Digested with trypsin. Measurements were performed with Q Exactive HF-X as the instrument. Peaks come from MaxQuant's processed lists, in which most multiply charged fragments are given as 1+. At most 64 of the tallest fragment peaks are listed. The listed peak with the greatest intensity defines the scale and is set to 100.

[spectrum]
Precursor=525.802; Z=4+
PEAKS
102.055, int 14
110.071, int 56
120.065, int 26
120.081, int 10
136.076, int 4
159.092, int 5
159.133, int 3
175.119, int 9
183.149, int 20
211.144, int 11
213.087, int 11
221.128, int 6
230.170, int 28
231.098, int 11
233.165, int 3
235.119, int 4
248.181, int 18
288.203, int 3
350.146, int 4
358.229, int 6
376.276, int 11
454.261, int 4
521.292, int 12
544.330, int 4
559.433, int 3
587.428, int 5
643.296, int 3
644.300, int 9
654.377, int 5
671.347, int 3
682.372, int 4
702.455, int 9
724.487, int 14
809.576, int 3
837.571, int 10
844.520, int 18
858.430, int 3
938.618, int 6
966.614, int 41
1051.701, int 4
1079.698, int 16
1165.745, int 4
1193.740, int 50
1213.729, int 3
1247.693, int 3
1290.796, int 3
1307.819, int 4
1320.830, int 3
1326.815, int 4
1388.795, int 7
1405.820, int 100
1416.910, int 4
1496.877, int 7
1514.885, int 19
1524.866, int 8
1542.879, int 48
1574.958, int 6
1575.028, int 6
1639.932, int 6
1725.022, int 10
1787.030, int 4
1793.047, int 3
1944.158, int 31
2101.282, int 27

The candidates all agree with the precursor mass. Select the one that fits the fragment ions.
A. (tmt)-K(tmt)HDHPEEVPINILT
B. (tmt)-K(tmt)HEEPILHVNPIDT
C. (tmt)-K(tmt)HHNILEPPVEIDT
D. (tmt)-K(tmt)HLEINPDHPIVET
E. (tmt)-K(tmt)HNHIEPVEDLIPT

Selected: D, (tmt)-K(tmt)HLEINPDHPIVET. For the b and y ions, the match counts are 3 for A, 3 for B, 3 for C, 11 for D and 4 for E.

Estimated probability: 99%
Identified fragments: 102.055 y1-H2O, 110.071 imm. H, 120.065 y1, 183.149 internal PI-CO, 211.144 internal PI, 213.087 internal PD, 230.170 whole tag, 231.098 y2-H2O, 235.119 internal HP, 350.146 internal PDH, 559.433 a1, 587.428 b1, 724.487 b2, 809.576 a3, 837.571 b3, 938.618 a4, 966.614 b4, 1051.701 a5, 1079.698 b5, 1165.745 a6, 1193.740 b6, 1290.796 b7, 1388.795 b8-NH3, 1405.820 b8, 1514.885 a9, 1524.866 b9-H2O, 1542.879 b9, 1639.932 b10